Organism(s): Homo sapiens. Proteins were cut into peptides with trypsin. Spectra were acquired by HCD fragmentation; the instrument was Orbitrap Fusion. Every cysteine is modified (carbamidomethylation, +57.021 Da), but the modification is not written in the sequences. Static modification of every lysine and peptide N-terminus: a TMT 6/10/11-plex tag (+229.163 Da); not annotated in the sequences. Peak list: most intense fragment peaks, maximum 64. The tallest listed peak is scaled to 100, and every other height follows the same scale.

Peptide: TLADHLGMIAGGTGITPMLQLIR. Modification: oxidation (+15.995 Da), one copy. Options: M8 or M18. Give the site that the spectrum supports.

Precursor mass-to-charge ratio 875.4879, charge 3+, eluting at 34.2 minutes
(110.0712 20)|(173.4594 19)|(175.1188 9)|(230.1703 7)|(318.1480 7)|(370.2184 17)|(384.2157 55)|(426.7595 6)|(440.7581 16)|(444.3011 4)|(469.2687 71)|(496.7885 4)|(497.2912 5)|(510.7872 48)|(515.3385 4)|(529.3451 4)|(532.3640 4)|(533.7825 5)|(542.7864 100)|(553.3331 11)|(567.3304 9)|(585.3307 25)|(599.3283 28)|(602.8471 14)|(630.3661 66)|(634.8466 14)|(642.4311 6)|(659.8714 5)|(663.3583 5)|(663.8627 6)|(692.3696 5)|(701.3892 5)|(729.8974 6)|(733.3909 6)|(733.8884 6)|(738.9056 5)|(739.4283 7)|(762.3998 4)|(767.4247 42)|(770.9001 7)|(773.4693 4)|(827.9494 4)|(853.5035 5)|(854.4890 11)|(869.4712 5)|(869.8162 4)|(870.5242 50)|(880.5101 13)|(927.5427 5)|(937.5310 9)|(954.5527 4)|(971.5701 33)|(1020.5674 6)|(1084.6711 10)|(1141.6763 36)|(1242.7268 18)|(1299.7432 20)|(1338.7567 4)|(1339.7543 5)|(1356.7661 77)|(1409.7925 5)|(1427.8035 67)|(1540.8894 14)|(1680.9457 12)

There is a fit between b8^2 at 542.7864, y13 at 1356.7661 and y14 at 1427.8035 and M8, and none between b8^2 at 542.7864, y13 at 1356.7661 and y14 at 1427.8035 and M18. The peptide is TLADHLGM(ox)IAGGTGITPMLQLIR; the site is M8.

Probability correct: 0.99
Identified fragments: b8^2 (542.7864); y13 (1356.7661); b7^2 (469.2687); y14 (1427.8035); b4 (630.3661); b5^2 (384.2157); y7 (870.5242); b5 (767.4247); y10 (1141.6763); y8 (971.5701); b9^2 (599.3283); y12 (1299.7432); imm H (110.0712); y11 (1242.7268); b6^2 (440.7581); b10^2 (634.8466); y15 (1540.8894); b6 (880.5101); y17-64 (1680.9457); y1 (175.1188); b7 (937.5310); a5 (739.4283); int. LGM(ox) (318.1480); tag ion (230.1703); b14^2 (770.9001); y5 (642.4311); b13-18^2 13C (733.8884); b13-18^2 (733.3909); b8-64 (1020.5674); b11^2 13C (663.8627); y7-17 (853.5035); y13-18 13C (1339.7543); b8-18^2 (533.7825); b11^2 (663.3583); y14-18 (1409.7925); b3 (515.3385); b2 (444.3011); y4 (529.3451); y8-17 (954.5527); parent-17^3 (869.8162); y13-18 (1338.7567); y6 (773.4693)